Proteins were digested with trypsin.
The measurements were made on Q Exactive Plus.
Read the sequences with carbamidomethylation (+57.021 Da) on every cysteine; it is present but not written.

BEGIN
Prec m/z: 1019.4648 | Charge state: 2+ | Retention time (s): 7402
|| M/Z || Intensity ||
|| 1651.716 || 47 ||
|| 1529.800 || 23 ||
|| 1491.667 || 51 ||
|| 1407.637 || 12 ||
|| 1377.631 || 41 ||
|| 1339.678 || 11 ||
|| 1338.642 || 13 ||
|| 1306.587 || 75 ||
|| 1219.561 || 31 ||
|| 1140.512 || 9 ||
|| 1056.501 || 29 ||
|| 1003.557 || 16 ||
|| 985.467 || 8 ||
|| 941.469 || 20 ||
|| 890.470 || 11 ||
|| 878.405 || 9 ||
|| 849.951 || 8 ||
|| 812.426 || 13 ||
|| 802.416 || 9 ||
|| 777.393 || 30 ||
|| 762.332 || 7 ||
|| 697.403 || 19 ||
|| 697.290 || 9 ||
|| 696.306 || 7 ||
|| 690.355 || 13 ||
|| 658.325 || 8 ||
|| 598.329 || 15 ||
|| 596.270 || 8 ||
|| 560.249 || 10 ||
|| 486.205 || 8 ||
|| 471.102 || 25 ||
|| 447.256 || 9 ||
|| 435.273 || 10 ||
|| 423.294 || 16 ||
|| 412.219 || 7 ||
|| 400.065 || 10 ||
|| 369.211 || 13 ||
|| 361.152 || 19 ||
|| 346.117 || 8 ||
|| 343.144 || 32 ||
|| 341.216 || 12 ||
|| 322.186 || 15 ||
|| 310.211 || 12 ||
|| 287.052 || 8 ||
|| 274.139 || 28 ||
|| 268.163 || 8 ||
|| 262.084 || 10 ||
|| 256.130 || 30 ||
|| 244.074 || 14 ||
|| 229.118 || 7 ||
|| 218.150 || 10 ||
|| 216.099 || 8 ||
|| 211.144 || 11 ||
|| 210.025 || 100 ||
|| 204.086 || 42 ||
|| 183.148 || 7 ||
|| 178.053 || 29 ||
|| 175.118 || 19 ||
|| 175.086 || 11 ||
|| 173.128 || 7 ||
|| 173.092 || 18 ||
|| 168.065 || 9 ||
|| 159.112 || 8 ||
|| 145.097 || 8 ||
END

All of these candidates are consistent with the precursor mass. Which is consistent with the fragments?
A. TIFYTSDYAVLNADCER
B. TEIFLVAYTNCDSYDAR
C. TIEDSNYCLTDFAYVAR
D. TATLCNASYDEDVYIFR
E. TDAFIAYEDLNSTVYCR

TATLCNASYDEDVYIFR, choice D. The number of matched b and y ions is 1 for A, 1 for B, 1 for C, 15 for D and 1 for E.

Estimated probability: 99%
What each peak is:
- a2, 145.097
- b2, 173.092
- y1, 175.118
- b3-H2O, 256.130
- b3, 274.139
- y2, 322.186
- int(CNA), 346.117
- b4-H2O, 369.211
- y3, 435.273
- y4, 598.329
- y5, 697.403
- y6, 812.426
- y7, 941.469
- y8, 1056.501
- y9, 1219.561
- y10, 1306.587
- y11, 1377.631
- y12, 1491.667
- y13, 1651.716